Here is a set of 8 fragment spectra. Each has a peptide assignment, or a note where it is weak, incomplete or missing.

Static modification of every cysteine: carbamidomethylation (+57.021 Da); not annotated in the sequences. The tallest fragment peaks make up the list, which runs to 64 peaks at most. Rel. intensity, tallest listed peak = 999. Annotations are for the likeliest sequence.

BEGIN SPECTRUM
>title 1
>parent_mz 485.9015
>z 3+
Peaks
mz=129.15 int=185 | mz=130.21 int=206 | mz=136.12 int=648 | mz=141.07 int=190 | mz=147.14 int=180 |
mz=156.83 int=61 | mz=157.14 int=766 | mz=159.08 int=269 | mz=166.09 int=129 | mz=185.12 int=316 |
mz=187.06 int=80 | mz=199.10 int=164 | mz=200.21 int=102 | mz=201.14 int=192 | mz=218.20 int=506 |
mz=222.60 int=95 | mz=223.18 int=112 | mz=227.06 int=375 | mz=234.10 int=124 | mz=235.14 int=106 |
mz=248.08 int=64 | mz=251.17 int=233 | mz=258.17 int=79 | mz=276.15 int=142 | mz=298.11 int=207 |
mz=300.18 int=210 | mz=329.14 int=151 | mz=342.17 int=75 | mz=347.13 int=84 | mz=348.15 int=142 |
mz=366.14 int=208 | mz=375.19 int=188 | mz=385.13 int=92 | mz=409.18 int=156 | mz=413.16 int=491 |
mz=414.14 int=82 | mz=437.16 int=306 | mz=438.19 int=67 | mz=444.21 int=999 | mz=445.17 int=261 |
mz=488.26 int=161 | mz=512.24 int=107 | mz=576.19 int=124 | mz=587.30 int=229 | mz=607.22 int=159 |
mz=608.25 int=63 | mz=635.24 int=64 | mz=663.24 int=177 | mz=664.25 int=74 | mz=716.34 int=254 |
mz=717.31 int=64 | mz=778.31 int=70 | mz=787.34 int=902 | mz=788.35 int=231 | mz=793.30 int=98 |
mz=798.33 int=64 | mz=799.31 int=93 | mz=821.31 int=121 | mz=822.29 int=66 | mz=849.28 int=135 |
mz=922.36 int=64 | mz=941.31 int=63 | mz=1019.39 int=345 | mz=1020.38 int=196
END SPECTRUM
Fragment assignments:
147.14,y1 +K
218.20,y2 +A
347.13,y3 +E
444.21,y4 +P
222.60,y4^2
607.22,y5 +Y
793.30,y6 +W
922.36,y7 +E
1019.39,y8 +P
635.24,y10^2 +IH
187.06,b2 +AD
300.18,b3 +I
437.16,b4 +H
663.24,b6 +PE
849.28,b7 +W
201.14,y2-NH3
329.14,y3-H2O
409.18,a4
136.12,Imm-Y
159.08,Imm-W
438.19,b4 isotope
445.17,y4 isotope
608.25,y5 isotope
664.25,b6 isotope
1020.38,y8 isotope
Sequence: ADIHPEWYPEAK (confidence 0.99)
Elemental formula: C68H94N16O20; Intensity explained: 43%; Bonds covered: 10 of 11; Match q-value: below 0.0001

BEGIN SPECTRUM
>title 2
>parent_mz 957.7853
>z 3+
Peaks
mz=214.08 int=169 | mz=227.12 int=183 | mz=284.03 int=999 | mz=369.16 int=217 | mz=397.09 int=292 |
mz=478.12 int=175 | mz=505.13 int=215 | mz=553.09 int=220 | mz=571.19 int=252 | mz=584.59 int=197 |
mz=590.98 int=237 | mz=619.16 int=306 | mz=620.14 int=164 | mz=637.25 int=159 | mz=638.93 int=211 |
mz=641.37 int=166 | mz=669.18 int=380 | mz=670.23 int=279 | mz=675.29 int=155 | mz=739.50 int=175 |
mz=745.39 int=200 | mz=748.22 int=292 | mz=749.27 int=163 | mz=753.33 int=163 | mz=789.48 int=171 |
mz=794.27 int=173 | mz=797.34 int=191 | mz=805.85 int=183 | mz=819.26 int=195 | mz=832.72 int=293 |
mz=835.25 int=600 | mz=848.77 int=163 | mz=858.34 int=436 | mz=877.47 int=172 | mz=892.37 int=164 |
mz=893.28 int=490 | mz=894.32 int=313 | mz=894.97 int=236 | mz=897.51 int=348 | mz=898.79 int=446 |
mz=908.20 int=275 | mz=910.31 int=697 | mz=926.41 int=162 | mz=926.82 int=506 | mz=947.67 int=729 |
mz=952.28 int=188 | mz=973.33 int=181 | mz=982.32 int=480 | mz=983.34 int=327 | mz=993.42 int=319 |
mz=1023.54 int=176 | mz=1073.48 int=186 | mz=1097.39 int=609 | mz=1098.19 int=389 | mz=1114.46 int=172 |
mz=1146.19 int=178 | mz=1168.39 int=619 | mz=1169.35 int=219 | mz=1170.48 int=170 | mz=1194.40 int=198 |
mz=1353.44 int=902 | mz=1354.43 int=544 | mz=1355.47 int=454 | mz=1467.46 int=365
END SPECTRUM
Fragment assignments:
505.13,y4
619.16,y5 +N
748.22,y6 +E
835.25,y7 +S
982.32,y8 +F
1097.39,y9 +D
1168.39,y10 +A
584.59,y10^2
1353.44,y12 +GQ
897.51,y16^2
910.31,b8
794.27,b7-NH3
892.37,b8-H2O
893.28,b8-NH3
214.08,a2
669.18,a6
620.14,y5 isotope
749.27,y6 isotope
894.32,b8-NH3 isotope
983.34,y8 isotope
1098.19,y9 isotope
1169.35,y10 isotope
1354.43,y12 isotope
Sequence: QLPEDNNVPADIVLGQADFSENESNR (confidence 0.90)
Elemental formula: C120H187N35O47; Intensity explained: 45%; Bonds covered: 10 of 25; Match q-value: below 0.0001

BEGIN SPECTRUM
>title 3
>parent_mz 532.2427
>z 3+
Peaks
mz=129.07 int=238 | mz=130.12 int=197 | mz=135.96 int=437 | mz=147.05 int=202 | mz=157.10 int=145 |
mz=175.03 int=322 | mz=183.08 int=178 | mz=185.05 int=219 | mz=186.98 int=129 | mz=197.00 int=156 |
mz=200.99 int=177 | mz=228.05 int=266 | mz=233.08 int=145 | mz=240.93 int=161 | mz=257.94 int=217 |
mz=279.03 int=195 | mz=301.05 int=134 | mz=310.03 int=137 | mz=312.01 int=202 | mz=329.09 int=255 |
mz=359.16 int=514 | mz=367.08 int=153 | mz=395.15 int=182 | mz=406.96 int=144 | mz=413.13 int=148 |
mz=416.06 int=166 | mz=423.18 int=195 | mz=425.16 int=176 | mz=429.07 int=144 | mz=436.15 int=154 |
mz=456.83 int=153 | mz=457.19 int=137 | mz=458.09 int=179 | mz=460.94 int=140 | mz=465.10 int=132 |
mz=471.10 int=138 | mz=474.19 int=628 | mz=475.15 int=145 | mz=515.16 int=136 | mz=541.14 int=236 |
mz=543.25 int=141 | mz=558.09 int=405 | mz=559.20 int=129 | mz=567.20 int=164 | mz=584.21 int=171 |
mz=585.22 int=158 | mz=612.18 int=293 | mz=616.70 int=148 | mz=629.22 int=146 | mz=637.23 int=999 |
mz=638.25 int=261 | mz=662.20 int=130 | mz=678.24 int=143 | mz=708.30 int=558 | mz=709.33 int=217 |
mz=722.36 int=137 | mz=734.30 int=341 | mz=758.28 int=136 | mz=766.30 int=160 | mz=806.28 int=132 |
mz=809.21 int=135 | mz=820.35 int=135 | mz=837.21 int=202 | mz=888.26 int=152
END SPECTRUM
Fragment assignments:
175.03,y1 +R
359.16,y3 +LA
474.19,y4 +D
637.23,y5 +Y
708.30,y6 +A
584.21,y10^2
301.05,b2 +NW
429.07,b3 +Q
558.09,b4 +E
629.22,b5 +A
758.28,b6 +E
228.05,y2-H2O
457.19,y4-NH3
541.14,b4-NH3
612.18,b5-NH3
135.96,Imm-Y
475.15,y4 isotope
559.20,b4 isotope
638.25,y5 isotope
709.33,y6 isotope
Sequence: NWQEAEEAYDLAR (confidence 0.99)
Elemental formula: C69H99N19O25; Intensity explained: 46%; Bonds covered: 10 of 12; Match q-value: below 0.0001

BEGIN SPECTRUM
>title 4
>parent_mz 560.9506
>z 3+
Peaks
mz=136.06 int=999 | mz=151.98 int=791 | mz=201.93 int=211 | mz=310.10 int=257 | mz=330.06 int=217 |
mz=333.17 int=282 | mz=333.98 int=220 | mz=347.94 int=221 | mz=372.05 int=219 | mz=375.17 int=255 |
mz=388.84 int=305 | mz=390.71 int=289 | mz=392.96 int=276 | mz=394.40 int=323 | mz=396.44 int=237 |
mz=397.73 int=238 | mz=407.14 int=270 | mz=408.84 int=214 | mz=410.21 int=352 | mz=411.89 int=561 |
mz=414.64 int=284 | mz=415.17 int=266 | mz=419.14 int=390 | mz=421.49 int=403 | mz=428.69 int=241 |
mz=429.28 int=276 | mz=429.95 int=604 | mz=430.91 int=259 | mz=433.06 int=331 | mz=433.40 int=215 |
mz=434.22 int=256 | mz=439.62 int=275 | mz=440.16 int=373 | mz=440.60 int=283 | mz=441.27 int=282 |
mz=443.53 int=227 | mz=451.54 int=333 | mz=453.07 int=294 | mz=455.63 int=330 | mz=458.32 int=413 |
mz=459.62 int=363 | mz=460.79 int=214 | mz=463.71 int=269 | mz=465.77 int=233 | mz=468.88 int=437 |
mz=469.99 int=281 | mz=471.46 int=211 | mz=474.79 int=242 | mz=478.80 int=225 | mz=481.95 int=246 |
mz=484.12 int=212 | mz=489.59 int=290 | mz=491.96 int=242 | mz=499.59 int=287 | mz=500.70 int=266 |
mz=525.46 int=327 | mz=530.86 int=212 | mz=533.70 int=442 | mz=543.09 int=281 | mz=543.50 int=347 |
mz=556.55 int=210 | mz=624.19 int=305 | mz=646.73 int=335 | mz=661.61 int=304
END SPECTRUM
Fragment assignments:
533.70,y9^2
372.05,b3 +KEN
421.49,b7^2
646.73,b11^2
Sequence: KENPM[Oxidation]KPNHEAIEK (confidence 0.70)

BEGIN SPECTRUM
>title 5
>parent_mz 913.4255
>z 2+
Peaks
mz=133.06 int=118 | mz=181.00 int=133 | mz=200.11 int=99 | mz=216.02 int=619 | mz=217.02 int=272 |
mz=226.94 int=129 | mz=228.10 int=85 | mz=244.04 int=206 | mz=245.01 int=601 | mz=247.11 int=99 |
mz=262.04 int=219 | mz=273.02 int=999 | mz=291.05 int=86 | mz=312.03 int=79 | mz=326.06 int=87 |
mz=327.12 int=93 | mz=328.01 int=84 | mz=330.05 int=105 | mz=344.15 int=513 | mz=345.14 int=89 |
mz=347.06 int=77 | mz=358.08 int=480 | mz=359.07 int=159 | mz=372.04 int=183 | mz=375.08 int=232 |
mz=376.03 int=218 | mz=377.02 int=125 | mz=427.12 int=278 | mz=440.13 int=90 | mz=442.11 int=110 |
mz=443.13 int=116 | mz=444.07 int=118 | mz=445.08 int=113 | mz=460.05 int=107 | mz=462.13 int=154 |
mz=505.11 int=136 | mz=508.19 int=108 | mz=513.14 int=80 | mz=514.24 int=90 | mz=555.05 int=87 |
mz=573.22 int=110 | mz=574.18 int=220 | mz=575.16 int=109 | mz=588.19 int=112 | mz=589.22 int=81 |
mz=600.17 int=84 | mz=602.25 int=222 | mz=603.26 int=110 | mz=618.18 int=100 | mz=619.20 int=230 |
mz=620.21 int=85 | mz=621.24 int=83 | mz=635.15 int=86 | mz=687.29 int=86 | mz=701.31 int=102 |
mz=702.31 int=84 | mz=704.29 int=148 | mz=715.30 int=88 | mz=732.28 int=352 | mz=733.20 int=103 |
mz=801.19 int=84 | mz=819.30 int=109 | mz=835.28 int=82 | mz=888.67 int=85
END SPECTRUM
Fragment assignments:
133.06,y1 +N
262.04,y2 +E
377.02,y3 +D
508.19,y4 +M
216.02,b2 +SQ
273.02,b3 +G
372.04,b4 +V
244.04,y2-H2O
618.18,y5-H2O
245.01,a3
344.15,a4
588.19,a6
701.31,a7
Sequence: SQGVPFIFNLSQMDEN (confidence 0.90)
Elemental formula: C80H120N20O27S; Intensity explained: 37%; Bonds covered: 7 of 15; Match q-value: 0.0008

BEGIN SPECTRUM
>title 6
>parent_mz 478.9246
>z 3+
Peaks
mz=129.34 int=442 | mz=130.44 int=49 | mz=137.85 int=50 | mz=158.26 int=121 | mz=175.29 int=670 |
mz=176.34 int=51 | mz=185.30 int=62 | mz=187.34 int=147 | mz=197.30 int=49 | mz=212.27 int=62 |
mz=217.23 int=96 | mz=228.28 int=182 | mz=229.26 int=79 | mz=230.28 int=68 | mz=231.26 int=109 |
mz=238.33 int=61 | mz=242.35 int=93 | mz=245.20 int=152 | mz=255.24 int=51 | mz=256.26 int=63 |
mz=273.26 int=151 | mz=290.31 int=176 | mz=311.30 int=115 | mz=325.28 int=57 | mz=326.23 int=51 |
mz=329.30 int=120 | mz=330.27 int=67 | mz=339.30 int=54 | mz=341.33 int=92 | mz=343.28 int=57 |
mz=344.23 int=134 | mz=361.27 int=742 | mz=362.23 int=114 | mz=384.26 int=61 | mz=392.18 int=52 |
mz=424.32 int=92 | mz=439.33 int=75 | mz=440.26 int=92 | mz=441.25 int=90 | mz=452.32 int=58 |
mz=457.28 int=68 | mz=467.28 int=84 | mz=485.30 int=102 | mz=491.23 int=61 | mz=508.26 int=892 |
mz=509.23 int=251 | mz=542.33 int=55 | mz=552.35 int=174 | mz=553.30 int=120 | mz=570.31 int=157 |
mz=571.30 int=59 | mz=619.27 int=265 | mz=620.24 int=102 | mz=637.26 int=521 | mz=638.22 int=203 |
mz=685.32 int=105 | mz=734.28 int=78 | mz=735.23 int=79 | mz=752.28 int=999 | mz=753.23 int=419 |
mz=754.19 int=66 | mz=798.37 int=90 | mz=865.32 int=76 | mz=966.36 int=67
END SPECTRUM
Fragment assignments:
175.29,y1 +R
290.31,y2 +D
361.27,y3 +A
508.26,y4 +F
637.26,y5 +E
752.28,y6 +D
865.32,y7 +L
966.36,y8 +T
242.35,b2 +IK
341.33,b3 +V
570.31,b5 +QT
798.37,b7 +LD
343.28,y3-H2O
344.23,y3-NH3
491.23,y4-NH3
619.27,y5-H2O
734.28,y6-H2O
424.32,y7-H2O^2
452.32,b4-NH3
552.35,b5-H2O
362.23,y3 isotope
509.23,y4 isotope
571.30,b5 isotope
620.24,y5-H2O isotope
638.22,y5 isotope
753.23,y6 isotope
Sequence: IKVQTLDEFADR (confidence 0.99)
Elemental formula: C63H103N17O21; Intensity explained: 65%; Bonds covered: 10 of 11; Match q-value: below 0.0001

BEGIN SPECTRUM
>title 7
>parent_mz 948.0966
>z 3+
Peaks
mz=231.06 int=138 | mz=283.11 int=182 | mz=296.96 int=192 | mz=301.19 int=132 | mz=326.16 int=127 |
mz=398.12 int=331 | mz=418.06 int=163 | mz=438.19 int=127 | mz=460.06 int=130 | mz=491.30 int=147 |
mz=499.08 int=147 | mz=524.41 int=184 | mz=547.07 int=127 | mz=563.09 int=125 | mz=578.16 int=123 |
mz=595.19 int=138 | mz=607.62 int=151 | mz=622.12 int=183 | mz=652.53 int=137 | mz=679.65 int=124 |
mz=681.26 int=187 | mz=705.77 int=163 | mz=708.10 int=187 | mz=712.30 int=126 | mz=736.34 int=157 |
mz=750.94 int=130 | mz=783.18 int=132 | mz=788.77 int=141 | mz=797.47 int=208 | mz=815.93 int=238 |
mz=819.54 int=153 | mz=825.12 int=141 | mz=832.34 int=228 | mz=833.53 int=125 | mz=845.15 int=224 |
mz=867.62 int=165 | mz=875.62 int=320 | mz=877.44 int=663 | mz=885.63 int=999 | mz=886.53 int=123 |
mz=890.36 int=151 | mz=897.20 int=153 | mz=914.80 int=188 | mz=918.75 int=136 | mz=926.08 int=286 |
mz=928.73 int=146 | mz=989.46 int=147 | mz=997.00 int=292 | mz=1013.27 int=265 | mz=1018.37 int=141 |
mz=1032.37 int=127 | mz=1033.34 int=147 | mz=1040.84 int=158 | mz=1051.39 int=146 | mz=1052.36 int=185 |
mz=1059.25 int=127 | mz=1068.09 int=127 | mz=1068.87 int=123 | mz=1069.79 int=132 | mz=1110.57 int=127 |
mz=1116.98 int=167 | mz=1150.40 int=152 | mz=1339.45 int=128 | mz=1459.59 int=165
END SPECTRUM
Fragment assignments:
622.12,y5
1051.39,y8 +HYE
1339.45,y10 +CQ
705.77,y11^2 +A
547.07,y13^3 +EV
832.34,b14^2
283.11,a2
Sequence: M[Oxidation]YPQAVWAQIEVACQHYEENFGR (confidence 0.90)
Elemental formula: C126H180N34O38S2; Intensity explained: 10%; Bonds covered: 6 of 22; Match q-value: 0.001

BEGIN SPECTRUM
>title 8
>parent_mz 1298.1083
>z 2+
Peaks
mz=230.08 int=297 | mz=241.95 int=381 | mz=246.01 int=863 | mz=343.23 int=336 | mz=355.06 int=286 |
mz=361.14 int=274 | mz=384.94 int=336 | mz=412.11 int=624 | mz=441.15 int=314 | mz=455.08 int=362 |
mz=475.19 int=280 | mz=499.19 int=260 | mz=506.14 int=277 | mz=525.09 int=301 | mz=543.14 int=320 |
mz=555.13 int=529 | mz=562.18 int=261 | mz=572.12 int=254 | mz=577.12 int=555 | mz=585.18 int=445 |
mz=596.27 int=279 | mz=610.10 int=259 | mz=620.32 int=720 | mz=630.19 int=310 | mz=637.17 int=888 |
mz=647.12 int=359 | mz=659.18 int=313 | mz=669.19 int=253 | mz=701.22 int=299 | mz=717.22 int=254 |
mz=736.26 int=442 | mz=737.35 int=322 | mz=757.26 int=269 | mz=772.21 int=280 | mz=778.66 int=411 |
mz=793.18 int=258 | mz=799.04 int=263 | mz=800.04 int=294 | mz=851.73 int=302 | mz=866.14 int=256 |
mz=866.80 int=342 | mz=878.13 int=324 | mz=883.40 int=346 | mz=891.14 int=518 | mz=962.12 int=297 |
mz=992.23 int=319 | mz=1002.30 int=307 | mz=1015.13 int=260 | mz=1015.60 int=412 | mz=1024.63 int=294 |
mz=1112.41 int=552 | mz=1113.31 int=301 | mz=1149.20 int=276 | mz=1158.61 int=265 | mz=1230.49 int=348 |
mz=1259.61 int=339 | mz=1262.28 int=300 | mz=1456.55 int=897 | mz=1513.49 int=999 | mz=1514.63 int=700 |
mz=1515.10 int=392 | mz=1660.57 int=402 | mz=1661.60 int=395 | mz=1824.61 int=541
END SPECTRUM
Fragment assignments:
246.01,y2 +AR
361.14,y3 +D
637.17,y5 +FE
736.26,y6 +V
883.40,y7 +F
1230.49,y10 +AEF
1456.55,y12 +PE
1513.49,y13 +G
757.26,y13^2
1660.57,y14 +F
962.12,y16^2 +VY
230.08,b2 +TQ
572.12,b6
772.21,b8 +TV
555.13,b6-NH3
1514.63,y13 isotope
1661.60,y14 isotope
Sequence: TQGIGDTVYFGPEAEFFVFEDAR (confidence 0.99)
Elemental formula: C120H167N27O38; Intensity explained: 34%; Bonds covered: 13 of 22; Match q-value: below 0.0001

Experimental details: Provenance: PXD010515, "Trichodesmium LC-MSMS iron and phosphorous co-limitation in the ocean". The sample originates from Trichodesmium erythraeum IMS101. Experimental condition: strain: IMS101. The digestion used trypsin. Instrument of acquisition: Orbitrap Fusion. Expect fragment mass errors of up to 0.5 m/z.